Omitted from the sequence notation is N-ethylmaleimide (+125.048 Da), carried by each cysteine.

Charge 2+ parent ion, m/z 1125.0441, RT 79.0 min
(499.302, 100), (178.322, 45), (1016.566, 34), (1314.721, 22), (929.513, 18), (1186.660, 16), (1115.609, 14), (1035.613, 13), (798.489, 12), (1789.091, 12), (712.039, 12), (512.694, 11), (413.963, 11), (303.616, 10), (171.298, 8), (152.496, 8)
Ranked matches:
  YNVQDDAEQAVSMSLVPLNR | 90%
Elemental formula: C95H153N27O34S
Monoisotopic mass: 2248.0794 Da
Measured neutral mass: 2248.074 Da
Residues whose order the peaks leave open: Y1-E8, S14-V16, P17-R20
Peaks accounted for: 499.302 (y_4), 798.489 (y_7), 929.513 (y_8), 1016.566 (y_9), 1115.609 (y_10), 1186.660 (y_11), 1314.721 (y_12)

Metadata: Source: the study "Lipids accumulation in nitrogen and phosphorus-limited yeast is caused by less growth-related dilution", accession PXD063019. Organisms in this study: Yarrowia lipolytica and Rhodotorula toruloides. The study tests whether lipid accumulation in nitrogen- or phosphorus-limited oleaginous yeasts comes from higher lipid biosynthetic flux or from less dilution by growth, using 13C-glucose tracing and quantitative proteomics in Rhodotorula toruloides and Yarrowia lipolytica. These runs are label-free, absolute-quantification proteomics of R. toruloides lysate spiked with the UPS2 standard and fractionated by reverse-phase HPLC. The sample: strain: IFO0880; material: cells; method: label-free data-dependent acquisition, Orbitrap Fusion Lumos. Protein digestion was performed with trypsin. Fragmentation technique: HCD.